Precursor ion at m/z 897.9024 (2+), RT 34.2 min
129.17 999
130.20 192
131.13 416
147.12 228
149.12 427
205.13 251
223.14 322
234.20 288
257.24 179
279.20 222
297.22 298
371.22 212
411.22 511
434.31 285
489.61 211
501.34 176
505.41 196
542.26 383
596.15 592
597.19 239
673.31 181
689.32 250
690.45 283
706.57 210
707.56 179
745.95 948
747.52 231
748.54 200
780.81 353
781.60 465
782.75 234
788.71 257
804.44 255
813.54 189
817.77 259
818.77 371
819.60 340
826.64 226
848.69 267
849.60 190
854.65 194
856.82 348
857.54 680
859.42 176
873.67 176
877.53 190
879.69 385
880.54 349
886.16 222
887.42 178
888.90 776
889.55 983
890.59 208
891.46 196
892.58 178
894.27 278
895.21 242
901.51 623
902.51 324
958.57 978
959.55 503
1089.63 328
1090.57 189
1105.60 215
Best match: QQGGGMM(ox)MGPGGGGAASLSK (very likely, 85%); alternatively QQGGGM(ox)MMGPGGGGAASLSK (long shot, 10%); alternatively QQGGGMMM(ox)GPGGGGAASLSK (long shot, 5%)
The site of the modification is ambiguous.
Molecular formula: C70H119N23O26S3; Backbone bonds with an ion: 12 of 19; Species: Homo sapiens; Observed mass: 1793.790 Da
Fragment ions, taking the likeliest candidate: 129.17 y1-H2O; 147.12 y1; 234.20 y2; 257.24 b2; 297.22 b3-NH3; 371.22 b4; 411.22 b5-NH3; 434.31 y4; 505.41 y5; 542.26 b6-NH3; 673.31 y8-NH3; 689.32 b7-NH3; 690.45 y8; 747.52 y9; 804.44 y10; 877.53 b9-NH3; 888.90 precursor-H2O++; 894.27 b9; 901.51 y11; 902.51 y11 M+1; 958.57 y12; 959.55 y12 M+1; 1089.63 y13; 1090.57 y13 M+1; 1105.60 b12

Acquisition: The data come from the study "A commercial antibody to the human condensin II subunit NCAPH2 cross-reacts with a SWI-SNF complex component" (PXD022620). The sample material stems from Homo sapiens. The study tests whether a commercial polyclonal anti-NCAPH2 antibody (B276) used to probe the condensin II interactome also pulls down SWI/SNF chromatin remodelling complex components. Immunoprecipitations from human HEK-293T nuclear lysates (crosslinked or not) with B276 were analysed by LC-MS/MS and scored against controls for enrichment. Sample details: extract: on-bead tryptic digest of immunoprecipitate; method: Orbitrap Fusion. Proteins were subjected to digestion with trypsin. The fragments were produced by HCD. Fragments were measured at unit resolution, so match them within 0.5 m/z.